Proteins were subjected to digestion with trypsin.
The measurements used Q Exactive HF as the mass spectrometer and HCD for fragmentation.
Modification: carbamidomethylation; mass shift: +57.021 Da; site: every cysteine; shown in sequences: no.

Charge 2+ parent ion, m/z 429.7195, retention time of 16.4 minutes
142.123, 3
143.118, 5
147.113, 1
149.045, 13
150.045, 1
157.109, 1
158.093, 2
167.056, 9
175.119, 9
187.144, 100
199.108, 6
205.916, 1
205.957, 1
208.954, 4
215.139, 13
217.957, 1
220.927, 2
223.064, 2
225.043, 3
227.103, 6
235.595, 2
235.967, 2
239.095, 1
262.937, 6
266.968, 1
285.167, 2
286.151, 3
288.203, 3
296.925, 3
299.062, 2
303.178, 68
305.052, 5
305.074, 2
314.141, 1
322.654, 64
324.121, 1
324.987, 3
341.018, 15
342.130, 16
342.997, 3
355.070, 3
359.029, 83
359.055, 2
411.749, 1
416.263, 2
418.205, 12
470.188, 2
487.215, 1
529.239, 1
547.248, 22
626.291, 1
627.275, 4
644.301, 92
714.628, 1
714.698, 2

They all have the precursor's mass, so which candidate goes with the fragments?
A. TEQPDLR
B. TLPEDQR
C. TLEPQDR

It's B: TLPEDQR. Matching b and y ions: 2 for A, 7 for B and 5 for C.

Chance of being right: 0.99
Interpreted peaks: 175.119 -> y1, 303.178 -> y2, 418.205 -> y3, 547.248 -> y4, 644.301 -> y5, 322.654 -> y5++, 215.139 -> b2, 157.109 -> y1-H2O, 158.093 -> y1-NH3, 285.167 -> y2-H2O, 286.151 -> y2-NH3, 529.239 -> y4-H2O, 626.291 -> y5-H2O, 627.275 -> y5-NH3, 314.141 -> y5-NH3++, 187.144 -> a2, 199.108 -> int. PE-CO, 227.103 -> int. PE, 324.121 -> int. PED-H2O, 342.130 -> int. PED, 470.188 -> int. PEDQ